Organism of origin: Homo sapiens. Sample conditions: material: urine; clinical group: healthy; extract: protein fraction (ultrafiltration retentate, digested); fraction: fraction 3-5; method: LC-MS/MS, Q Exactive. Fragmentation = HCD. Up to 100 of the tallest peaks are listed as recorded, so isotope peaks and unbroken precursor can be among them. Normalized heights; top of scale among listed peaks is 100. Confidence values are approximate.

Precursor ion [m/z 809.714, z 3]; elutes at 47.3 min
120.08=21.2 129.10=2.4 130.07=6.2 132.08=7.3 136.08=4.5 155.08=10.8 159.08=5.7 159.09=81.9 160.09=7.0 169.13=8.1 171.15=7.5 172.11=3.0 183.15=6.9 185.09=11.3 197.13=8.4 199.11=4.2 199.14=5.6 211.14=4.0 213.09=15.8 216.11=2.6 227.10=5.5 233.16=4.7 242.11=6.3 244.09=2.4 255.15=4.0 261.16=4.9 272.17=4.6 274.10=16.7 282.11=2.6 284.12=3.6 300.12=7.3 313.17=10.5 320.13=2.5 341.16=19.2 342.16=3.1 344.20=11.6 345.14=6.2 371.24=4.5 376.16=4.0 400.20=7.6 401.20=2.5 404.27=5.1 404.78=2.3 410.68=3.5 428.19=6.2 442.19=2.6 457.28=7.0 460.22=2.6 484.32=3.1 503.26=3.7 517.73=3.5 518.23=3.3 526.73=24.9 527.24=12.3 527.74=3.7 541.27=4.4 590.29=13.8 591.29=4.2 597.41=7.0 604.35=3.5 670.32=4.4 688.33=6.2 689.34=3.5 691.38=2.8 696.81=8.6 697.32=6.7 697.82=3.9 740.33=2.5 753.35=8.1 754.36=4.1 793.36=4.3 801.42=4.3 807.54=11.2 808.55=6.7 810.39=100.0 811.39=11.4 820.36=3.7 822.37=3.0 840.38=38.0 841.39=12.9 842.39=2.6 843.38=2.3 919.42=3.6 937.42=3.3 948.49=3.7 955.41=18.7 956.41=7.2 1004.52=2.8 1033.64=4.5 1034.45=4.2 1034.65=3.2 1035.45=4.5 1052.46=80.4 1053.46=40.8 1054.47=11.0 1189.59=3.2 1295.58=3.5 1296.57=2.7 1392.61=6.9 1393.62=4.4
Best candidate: TGDAPVFLFSPGWPDSYSNRVD (prob. 0.99)
Modified residues: none
Calculated mass: 2426.1179 Da
Source protein: Cubilin (CUBN, O60494)
Position in protein: 1984-2005
Protein's organism: Homo sapiens
Order not fixed by the main ion series: T1-G2, N19-D22
Marked peaks: imm(W) at 159.09; y9 at 1052.46; y9 13C at 1053.46; y7 at 840.38; y9++ at 526.73; imm(F) at 120.08; internal PGW at 341.16; y8 at 955.41; b3 at 274.10; internal PD at 213.09; y5 at 590.29; y7 13C at 841.39; y9++ 13C at 527.24; internal PVF at 344.20; internal SP at 185.09; y9 13C2 at 1054.47; internal PG at 155.08; y12++ at 696.81; internal PV at 197.13; y6 at 753.35; internal PV-CO at 169.13; internal PDS at 300.12; y8 13C at 956.41; imm(W) 13C at 160.09; internal PVFL at 457.28; y12 at 1392.61; y12++ 13C at 697.32; internal SPG at 242.11; b7 at 688.33; b4 at 345.14; internal SPGW at 428.19; b2 at 159.08; internal FL at 261.16; internal FL-CO at 233.16; y9-NH3 at 1035.45; imm(Y) at 136.08; b6 at 541.27; y12 13C at 1393.62; b7-H2O at 670.32; b8 at 801.42; y9-H2O at 1034.45; y5 13C at 591.29; y6 13C at 754.36; y12++ 13C2 at 697.82; b9 at 948.49; y9++ 13C2 at 527.74; y4 at 503.26; internal DAP at 284.12; internal PVFLF at 604.35; y11 at 1295.58; y9-H2O++ at 517.73; b7 13C at 689.34; b12 at 1189.59; internal PGW 13C at 342.16; y7-H2O at 822.37; internal PVFLFS at 691.38; y11 13C at 1296.57; internal PDS-H2O at 282.11; b5 at 442.19; y7 13C2 at 842.39; y13++ at 740.33; internal GDA at 244.09; y7 13C3 at 843.38